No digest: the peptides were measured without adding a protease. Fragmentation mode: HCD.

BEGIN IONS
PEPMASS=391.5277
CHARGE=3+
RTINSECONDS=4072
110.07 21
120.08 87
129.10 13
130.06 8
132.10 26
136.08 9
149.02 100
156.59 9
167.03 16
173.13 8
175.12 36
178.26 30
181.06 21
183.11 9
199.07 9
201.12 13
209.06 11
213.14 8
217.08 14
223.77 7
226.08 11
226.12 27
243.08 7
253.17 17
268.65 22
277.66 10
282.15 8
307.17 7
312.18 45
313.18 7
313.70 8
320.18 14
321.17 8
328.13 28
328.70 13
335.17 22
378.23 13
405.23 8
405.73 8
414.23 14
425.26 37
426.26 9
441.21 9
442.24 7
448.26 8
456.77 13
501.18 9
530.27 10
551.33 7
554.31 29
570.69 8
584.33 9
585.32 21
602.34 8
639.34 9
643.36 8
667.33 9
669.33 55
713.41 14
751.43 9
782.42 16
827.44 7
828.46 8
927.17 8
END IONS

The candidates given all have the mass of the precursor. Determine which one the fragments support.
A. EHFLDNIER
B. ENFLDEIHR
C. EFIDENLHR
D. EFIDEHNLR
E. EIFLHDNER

Option B, ENFLDEIHR.

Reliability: near certain
Peaks accounted for: y1 175.12, y2 312.18, y2++ 156.59, y3 425.26, y3++ 213.14, y4 554.31, y4++ 277.66, y5 669.33, y5++ 335.17, y6 782.42, y4-H2O++ 268.65, b2-H2O 226.08, immonium H 110.07, immonium F 120.08